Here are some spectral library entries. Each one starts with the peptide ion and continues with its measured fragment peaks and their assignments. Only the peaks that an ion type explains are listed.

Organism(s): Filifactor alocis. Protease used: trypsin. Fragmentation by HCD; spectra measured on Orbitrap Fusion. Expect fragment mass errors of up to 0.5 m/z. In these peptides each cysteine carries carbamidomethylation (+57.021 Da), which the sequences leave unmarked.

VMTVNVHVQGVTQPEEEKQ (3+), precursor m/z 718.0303
147.04 → 100 <y1>; 203.05 → 1000 <a2>; 231.08 → 330 <b2>; 275.11 → 161 <y2>; 314.13 → 85 <b3-H2O>; 332.21 → 74 <b3>; 380.24 → 136 <y6²⁺>; 404.18 → 81 <y3>
533.30 → 88 <b10²⁺ or y4>; 755.10 → 175 <y13²⁺>; 759.27 → 641 <y6>; 760.28 → 365 <y6+i>; 861.81 → 190 <y15²⁺>; 911.18 → 218 <y16²⁺>; 952.60 → 122 <y17-H2O²⁺>; 961.66 → 949 <y17²⁺>
988.34 → 176 <y8>; 1027.18 → 245 <y18²⁺>; 1065.44 → 129 <b10>; 1144.39 → 92 <y10>; 1164.51 → 132 <b11>; 1165.56 → 108 <b11+i>; 1272.44 → 92 <y11>; 1273.46 → 74 <y11+i>
1371.55 → 74 <y12>
Estimated confidence: 99%

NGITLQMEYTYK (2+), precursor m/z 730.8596
147.11 → 123 <y1>; 172.02 → 484 <b2>; 267.12 → 91 <b3-H2O>; 268.05 → 96 <b3-NH3>; 285.08 → 585 <b3>; 310.22 → 96 <y2>; 367.99 → 170 <b4-H2O>; 386.25 → 89 <b4>
411.24 → 141 <y3>; 538.14 → 55 <y8²⁺>; 556.22 → 63 <y4-H2O>; 557.08 → 90 <y4-NH3>; 574.31 → 100 <y4>; 703.27 → 230 <y5>; 704.38 → 67 <y5+i>; 834.31 → 182 <y6>
835.15 → 105 <y6+i>; 944.45 → 87 <y7-H2O>; 945.37 → 192 <y7-NH3>; 962.31 → 327 <y7>; 963.36 → 90 <y7+i>; 1075.36 → 318 <y8>; 1076.46 → 194 <y8+i>; 1159.47 → 59 <y9-NH3>
1176.41 → 1000 <y9>; 1177.42 → 381 <y9+i>
Estimated confidence: 99%

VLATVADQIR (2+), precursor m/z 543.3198
175.18 → 68 <y1>; 185.11 → 802 <a2>; 213.18 → 551 <b2>; 284.05 → 102 <b3>; 288.28 → 31 <y2>; 367.19 → 129 <b4-H2O>; 385.23 → 53 <b4>; 416.11 → 194 <y3>
416.99 → 63 <y3+i>; 484.82 → 92 <y9-H2O²⁺>; 531.21 → 147 <y4>; 532.27 → 35 <y4+i>; 534.45 → 81 <precursor-H2O²⁺>; 602.25 → 473 <y5>; 603.23 → 140 <y5+i>; 701.35 → 378 <y6>
702.29 → 130 <y6+i>; 802.38 → 446 <y7>; 803.42 → 195 <y7+i>; 855.47 → 118 <y8-H2O>; 873.40 → 1000 <y8>; 874.37 → 412 <y8+i>; 986.51 → 52 <y9>; 987.33 → 34 <y9+i>
Estimated confidence: 99%

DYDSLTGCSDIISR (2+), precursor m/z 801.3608
156.97 → 40 <y1-H2O>; 175.03 → 52 <y1>; 251.06 → 285 <a2>; 262.13 → 126 <y2>; 279.07 → 169 <b2>; 375.17 → 118 <y3>; 394.10 → 110 <b3>; 463.02 → 95 <b4-H2O>
481.21 → 86 <b4>; 488.27 → 70 <y4>; 504.67 → 41 <y9²⁺>; 576.12 → 96 <b5-H2O>; 594.28 → 57 <b5>; 690.36 → 148 <y6>; 691.35 → 39 <y6+i>; 695.12 → 38 <b6>
792.28 → 39 <precursor-H2O²⁺>; 850.26 → 151 <y7>; 851.30 → 68 <y7+i>; 907.28 → 654 <y8>; 908.38 → 153 <y8+i>; 912.22 → 35 <b8>; 1008.33 → 1000 <y9>; 1009.33 → 464 <y9+i>
1121.53 → 142 <y10>; 1122.40 → 72 <y10+i>; 1208.49 → 108 <y11>; 1209.51 → 87 <y11+i>; 1323.42 → 90 <y12 or b12-NH3>
Estimated confidence: 99%

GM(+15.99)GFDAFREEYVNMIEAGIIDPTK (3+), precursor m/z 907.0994
345.10 → 1000 <y3>; 460.04 → 282 <y4>; 573.38 → 145 <y5>; 743.35 → 269 <y7>; 767.13 → 244 <b13²⁺>; 814.28 → 183 <y8 or y21-H2O³⁺>; 888.72 → 165 <b15²⁺>; 925.42 → 138 <y9-H2O>
943.48 → 566 <y9>; 1056.54 → 188 <y10>; 1278.54 → 122 <b23-NH3²⁺ or b23-H2O²⁺>; 1301.72 → 153 <y12>; 1319.54 → 144 <b11>; 1322.72 → 149 <y23-H2O²⁺>
Estimated confidence: 85%
Other candidates: GMGFDAFREEYVNM(+15.99)IEAGIIDPTK [15%]

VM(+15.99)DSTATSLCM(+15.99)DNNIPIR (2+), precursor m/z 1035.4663
175.06 → 70 <y1>; 246.76 → 157 <b2>; 362.11 → 124 <b3>; 385.22 → 1000 <y3>; 386.24 → 86 <y3+i>; 449.26 → 83 <b4>; 498.50 → 144 <y4>; 621.28 → 96 <b6>
726.44 → 86 <y6>; 791.38 → 77 <b8-H2O>; 845.98 → 56 <y15-H2O²⁺>; 988.52 → 195 <y8>; 1026.35 → 216 <precursor-H2O²⁺>; 1148.38 → 193 <y9>; 1149.35 → 94 <y9+i>; 1261.37 → 97 <y10>
1331.50 → 57 <y11-NH3>; 1348.40 → 154 <y11>; 1349.56 → 106 <y11+i>; 1449.55 → 117 <y12>; 1450.53 → 109 <y12+i>; 1520.57 → 108 <y13>; 1521.63 → 115 <y13+i>; 1621.64 → 108 <y14>
Estimated confidence: 99%